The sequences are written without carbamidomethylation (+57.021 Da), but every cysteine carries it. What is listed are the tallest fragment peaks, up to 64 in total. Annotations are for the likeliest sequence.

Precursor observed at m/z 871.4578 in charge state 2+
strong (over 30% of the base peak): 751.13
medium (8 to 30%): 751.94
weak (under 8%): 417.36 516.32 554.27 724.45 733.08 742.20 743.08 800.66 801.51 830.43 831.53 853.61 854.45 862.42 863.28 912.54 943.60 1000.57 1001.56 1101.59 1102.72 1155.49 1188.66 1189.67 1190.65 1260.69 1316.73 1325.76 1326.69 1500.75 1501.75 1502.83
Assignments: y15++ at 751.13 | y16++ at 800.66 | y9 at 1000.57 | y11 at 1188.66 | y15 at 1500.75 | y7 at 830.43 | y15 isotope at 1501.75 | precursor-H2O++ at 862.42 | b15 at 1325.76 | y11 isotope at 1189.67 | y3 at 417.36 | y10 at 1101.59 | b15 isotope at 1326.69 | y9 isotope at 1001.56 | b7 at 554.27 | y7 isotope at 831.53 | y10 isotope at 1102.72 | y8 at 943.60 | b11 at 912.54 | y4 at 516.32
Top candidate: AAVPSGASTGINEAVELR
Confidence: firm, 99%
Modified residues: none; Elemental formula: C73H124N22O27; Explained intensity: 76%; Protein: Enolase (eno, O51312)

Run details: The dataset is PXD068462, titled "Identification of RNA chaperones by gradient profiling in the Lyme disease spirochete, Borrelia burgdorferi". organism=Borreliella burgdorferi. Gradient profiling of Borrelia burgdorferi lysate on a glycerol gradient to find RNA-binding proteins that co-sediment with small RNAs and nascent mRNAs. Proteins in each gradient fraction of one lysate were identified by label-free LC-MS/MS; candidate proteins were then tested for RNA chaperone activity in vitro. Cell lysate separated on 10-40% glycerol gradient into 20 fractions; filter-aided SDS/urea digestion with trypsin, C18 desalting; nanoAcquity BEH C18 nanoLC, LTQ Orbitrap Velos, top-10 data-dependent CID, label-free. Experimental condition: run type: fraction series; strain: B31-5A4; material: cell lysate; medium: BSK-II medium; extract: glycerol gradient 10-40% fraction; fraction: fraction 4. Proteins were subjected to digestion with trypsin. MS/MS on LTQ Orbitrap Velos, fragmentation by CID. Fragment masses are of low resolution, good to about 0.5 m/z.